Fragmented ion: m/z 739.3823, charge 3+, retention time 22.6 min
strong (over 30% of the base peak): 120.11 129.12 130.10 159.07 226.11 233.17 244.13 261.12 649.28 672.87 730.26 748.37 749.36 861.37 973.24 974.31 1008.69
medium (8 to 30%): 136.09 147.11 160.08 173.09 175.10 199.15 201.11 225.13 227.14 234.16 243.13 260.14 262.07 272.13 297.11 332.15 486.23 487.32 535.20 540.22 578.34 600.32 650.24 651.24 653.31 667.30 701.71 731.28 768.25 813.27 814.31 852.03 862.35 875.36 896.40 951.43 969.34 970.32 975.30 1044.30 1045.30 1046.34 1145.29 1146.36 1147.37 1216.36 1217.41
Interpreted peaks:
ion	m/z
y17+++	672.87
imm. W	159.07
y6+	748.37
y2-H2O+	226.11
y7+	861.37
y5+	649.28
y1-H2O+	129.12
y2+	244.13
y17++	1008.69
y6+ M+1	749.36
a2+	173.09
y15++	896.40
b2+	201.11
y7+ M+1	862.35
y4+	486.23
y1+	147.11
imm. Y	136.09
Best match: ISPQAQDIDSNWIVYNKPK
Confidence: strong
Competing matches: n/a
Modified residues: none
Chemical formula: C100H154N26O31
Theoretical neutral mass: 2215.1273 Da
Intensity explained: 39%
Bond coverage: 8 of 18
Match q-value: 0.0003

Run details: Organisms in this study: Drosophila melanogaster and Homo sapiens. Conditions of this sample: strain: S2. Cleavage enzyme: trypsin. MS used: Orbitrap Fusion. Fragments were measured at unit resolution, so match them within 0.5 m/z.